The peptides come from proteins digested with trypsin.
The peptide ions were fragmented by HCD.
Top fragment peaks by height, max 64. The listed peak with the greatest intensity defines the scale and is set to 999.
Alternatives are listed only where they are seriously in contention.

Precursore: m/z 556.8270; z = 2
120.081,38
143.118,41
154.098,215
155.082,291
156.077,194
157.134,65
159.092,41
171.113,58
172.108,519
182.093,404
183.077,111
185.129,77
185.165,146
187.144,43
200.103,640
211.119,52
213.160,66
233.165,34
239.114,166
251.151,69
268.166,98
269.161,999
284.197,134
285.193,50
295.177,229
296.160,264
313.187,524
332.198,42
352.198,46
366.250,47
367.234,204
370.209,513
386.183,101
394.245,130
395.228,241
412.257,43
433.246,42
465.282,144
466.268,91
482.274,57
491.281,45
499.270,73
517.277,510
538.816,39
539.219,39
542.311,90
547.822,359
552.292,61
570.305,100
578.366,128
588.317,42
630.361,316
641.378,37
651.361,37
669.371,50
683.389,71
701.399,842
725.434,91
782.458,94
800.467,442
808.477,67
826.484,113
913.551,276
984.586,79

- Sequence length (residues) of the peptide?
  Residue count: 10.

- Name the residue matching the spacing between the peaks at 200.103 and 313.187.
  For a gap of 113.084, the match is leucine or isoleucine (L/I), with residue mass 113.084.

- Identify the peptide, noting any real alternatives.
  QALVAIFTHL [very high, 99%]

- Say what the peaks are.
  imm(F)	120.081
int(VA-28)	143.118
int(AL-28)	157.134
int(VA)	171.113
a2	172.108
b2-18	182.093
b2-17	183.077
int(AL)	185.129
int(LV-28)	185.165
b2	200.103
int(TH-28)	211.119
int(LV)	213.160
int(TH)	239.114
y2-18	251.151
y2	269.161
int(ALV)	284.197
a3	285.193
b3-18	295.177
b3-17	296.160
b3	313.187
int(AIF)	332.198
y3-18	352.198
y3	370.209
int(FTH)	386.183
b4-18	394.245
b4-17	395.228
b4	412.257
int(AIFT)	433.246
b5-18	465.282
b5-17	466.268
b9-18^2+	482.274
b9^2+	491.281
y4-18	499.270
y4	517.277
prec-18^2+	547.822
b6-18	578.366
y5	630.361
y6-18	683.389
y6	701.399
b7-18	725.434
y7-18	782.458
y7	800.467
b8-18	826.484
y8	913.551
y9	984.586

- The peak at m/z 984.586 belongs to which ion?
  The ion y9 accounts for m/z 984.586: the last 9 residues (ALVAIFTHL), charge 1+.

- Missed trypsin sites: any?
  The peptide contains none.

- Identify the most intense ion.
  m/z: 269.161 | Ion: y2 | Description: the last 2 residues (HL), charge 1+